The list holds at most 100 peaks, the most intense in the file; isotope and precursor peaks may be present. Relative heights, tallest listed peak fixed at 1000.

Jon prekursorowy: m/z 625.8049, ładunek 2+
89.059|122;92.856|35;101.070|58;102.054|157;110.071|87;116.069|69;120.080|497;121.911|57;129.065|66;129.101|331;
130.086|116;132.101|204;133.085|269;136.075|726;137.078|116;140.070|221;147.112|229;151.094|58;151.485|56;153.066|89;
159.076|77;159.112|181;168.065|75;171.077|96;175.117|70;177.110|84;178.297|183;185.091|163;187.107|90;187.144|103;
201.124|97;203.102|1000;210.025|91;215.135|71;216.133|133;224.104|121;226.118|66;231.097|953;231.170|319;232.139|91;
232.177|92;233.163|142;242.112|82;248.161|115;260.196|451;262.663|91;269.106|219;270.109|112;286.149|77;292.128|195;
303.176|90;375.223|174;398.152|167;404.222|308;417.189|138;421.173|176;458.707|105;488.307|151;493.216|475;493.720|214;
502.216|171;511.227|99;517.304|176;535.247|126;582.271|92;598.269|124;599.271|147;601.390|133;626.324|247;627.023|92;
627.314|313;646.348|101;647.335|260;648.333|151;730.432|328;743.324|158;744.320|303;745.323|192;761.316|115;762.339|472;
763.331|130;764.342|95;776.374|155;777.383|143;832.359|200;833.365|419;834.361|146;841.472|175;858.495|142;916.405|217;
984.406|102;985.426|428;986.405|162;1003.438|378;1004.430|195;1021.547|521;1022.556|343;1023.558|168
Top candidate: MHELSYATSVL [very strong]
PTMs: none | Monoisotopic mass: 1249.6013 Da | Matched intensity: 17% | Bonds covered: 8 of 10 | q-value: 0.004 | Source protein: Hydrogenase maturation factor HypA (hypA, Q6M0H0) | Precursor neutral mass: 1249.595 Da | Termini: one end was not made by the enzyme | Stretches of unproven order: M1-H2, T8-S9
Explained peaks: 102.054: immonium E; 110.071: immonium H; 132.101: y1; 136.075: immonium Y; 137.078: immonium Y iso1; 231.170: y2; 269.106: b2; 398.152: b3; 493.216: b4-H2O; 511.227: b4; 598.269: b5; 743.324: b6-H2O; 761.316: b6; 832.359: b7

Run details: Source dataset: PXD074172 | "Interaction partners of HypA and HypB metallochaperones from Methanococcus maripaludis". The specimen is from Methanococcus maripaludis. Strep-tagged bait proteins purified on Strep-Tactin resin; bait-containing fractions combined and processed (some as gel bands); LC-MS/MS on Orbitrap Fusion Lumos. Sample conditions: material: Strep-Tactin affinity-purified protein complexes. Cleavage enzyme: trypsin. Mass spectrometer used: Orbitrap Fusion Lumos.